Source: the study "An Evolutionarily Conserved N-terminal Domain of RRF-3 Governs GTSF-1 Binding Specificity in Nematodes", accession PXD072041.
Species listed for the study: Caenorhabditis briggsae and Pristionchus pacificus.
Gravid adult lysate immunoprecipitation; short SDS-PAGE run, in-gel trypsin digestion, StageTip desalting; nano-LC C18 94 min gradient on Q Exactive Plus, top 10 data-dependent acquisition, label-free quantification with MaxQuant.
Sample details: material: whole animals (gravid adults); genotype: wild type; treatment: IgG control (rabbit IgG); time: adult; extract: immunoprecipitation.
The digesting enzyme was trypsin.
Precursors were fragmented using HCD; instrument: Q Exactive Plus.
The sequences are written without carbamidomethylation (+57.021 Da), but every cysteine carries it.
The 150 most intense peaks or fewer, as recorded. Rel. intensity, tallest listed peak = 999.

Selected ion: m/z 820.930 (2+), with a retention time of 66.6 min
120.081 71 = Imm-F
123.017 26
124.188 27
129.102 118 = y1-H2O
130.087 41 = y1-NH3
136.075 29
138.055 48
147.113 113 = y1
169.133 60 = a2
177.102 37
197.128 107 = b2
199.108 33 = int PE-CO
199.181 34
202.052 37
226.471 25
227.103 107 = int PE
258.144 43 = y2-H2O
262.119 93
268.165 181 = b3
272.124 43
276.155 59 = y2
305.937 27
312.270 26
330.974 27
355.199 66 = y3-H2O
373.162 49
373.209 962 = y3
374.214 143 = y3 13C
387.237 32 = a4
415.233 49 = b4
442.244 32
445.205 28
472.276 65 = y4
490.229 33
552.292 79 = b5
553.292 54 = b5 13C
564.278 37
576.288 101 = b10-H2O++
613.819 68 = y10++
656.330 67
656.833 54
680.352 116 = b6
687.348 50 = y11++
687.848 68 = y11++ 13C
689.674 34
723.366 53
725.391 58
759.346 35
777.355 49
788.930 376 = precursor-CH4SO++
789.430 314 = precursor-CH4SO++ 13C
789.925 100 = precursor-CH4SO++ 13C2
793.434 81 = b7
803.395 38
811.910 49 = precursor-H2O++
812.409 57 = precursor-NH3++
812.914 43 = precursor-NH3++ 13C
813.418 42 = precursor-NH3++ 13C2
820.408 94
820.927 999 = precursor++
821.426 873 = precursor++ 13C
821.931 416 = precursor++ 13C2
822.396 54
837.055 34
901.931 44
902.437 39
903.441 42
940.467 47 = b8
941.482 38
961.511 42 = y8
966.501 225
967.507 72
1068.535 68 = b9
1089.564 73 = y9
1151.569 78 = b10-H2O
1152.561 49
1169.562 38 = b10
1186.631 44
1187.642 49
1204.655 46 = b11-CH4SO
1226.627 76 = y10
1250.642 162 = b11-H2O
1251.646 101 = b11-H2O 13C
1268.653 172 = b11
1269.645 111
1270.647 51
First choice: (+26.02)-VAAFHQIM(+15.99)QTVPEK (confidence 0.85)
Modified residues: an acetaldehyde adduct on the N-terminus and oxidation on M8
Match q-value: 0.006
Measured neutral mass: 1639.845 Da
Order taken from the database: V1-A2